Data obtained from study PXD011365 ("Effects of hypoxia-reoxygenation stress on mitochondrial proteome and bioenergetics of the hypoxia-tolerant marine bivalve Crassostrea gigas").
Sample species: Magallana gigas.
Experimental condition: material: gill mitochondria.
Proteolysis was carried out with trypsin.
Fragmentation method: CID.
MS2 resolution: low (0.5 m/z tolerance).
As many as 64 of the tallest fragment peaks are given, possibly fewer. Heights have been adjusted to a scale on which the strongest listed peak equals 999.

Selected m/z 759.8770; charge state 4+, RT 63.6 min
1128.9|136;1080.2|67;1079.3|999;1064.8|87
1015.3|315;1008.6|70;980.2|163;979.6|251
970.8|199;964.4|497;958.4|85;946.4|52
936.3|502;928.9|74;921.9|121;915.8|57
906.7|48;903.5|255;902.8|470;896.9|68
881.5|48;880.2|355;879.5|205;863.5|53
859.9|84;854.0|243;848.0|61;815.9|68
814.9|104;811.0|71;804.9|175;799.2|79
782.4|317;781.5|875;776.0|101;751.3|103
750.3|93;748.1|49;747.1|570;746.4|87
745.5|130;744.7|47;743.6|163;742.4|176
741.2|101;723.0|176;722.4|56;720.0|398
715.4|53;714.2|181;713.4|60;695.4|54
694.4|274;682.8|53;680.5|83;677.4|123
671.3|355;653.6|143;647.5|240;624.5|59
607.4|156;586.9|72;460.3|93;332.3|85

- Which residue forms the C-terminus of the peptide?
  K (lysine).

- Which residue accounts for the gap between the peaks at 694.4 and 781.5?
  Here the gap is 87.1, a match for serine (S) with its residue mass of 87.0.

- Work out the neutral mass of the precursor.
  Neutral mass: 3035.479 Da; formula: (m/z − 1.00728) × 4.

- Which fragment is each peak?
  332.3 [y3]; 460.3 [y4]; 607.4 [y5]; 694.4 [y6]; 781.5 [y7]; 1008.6 [y9]; 741.2 [y20 3+]; 814.9 [b15 2+]; 879.5 [b16 2+]; 936.3 [b17 2+]; 979.6 [b18 2+]; 653.6 [b18 3+]; 1015.3 [b19 2+]; 1079.3 [b20 2+]; 720.0 [b20 3+]; 1128.9 [b21 2+]; 859.9 [b24 3+]; 902.8 [b25 3+]; 964.4 [b27 3+]; 863.5 [y8-NH3]; 677.4 [y6-NH3 or b19 3+]; 695.4 [y6 13C]; 782.4 [y7 13C]

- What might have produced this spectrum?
  KAAESELSEANERVNELSAQVSSFQGQK (high)